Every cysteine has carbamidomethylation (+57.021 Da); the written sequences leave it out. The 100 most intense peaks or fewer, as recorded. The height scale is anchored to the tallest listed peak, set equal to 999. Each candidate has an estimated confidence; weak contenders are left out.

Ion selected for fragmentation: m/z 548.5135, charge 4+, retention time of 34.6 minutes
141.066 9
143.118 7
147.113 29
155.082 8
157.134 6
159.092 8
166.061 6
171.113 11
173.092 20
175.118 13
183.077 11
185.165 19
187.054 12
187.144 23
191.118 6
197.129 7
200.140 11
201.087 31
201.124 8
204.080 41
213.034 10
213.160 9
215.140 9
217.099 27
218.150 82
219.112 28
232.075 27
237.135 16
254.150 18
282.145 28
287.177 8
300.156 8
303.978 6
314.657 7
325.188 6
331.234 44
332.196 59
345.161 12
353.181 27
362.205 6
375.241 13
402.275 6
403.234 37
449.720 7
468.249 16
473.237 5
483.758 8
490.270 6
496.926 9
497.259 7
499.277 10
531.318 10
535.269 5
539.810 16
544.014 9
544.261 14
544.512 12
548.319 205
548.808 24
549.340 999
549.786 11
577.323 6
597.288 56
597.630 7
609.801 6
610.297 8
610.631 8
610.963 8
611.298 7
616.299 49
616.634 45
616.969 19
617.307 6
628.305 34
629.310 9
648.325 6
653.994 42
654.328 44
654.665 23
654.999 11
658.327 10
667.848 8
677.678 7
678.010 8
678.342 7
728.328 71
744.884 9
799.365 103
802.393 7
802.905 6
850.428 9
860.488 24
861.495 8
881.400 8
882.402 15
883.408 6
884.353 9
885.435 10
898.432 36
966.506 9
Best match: CALGWDHQEKPQLHESQK - 99%
Molecular formula: C94H143N29O30S
Monoisotopic mass: 2190.0276 Da
Precursor error: -1.2 ppm
Intensity explained: 22%
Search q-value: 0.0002
Source protein: Src substrate cortactin (CTTN, Q1RMR3)
Observed mass: 2190.025 Da
Stretches of unproven order: H7-K10, P11-L13, H14-E15, S16-Q17
Ion assignments: y1+ (147.11); W immonium (159.09); y3-NH3++ (173.09); a2+ (204.08); b2+ (232.08); y5++ (314.66); b3+ (345.16); y3+ (362.21); y4-H2O+ (473.24); y8++ (483.76); y12+++ (496.93); y12+++ M+1 (497.26); y13+++ (535.27); precursor-H2O++++ (544.01); precursor-NH3++++ (544.26); precursor-NH3++++ M+1 (544.51); y14+++ (597.29); y5-H2O+ (610.30); y5-H2O+ M+1 (611.30); y15+++ (616.30); y15+++ M+1 (616.63); y15+++ M+2 (616.97); y15+++ M+3 (617.31); y5+ (628.31); y5+ M+1 (629.31); y16+++ (653.99); y16+++ M+1 (654.33); y16+++ M+2 (654.67); y16+++ M+3 (655.00); y11-NH3++ (667.85); y17+++ (677.68); y17+++ M+1 (678.01); y17+++ M+2 (678.34); y12++ (744.88); y13++ (802.39); y8+ (966.51)

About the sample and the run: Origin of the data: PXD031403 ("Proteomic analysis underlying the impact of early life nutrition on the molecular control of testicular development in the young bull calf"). The sample was prepared from Bos taurus. Recorded for this sample: material: testes parenchyma. Enzymatic digestion was performed using trypsin. Instrument used: Q Exactive. Fragmentation used: HCD.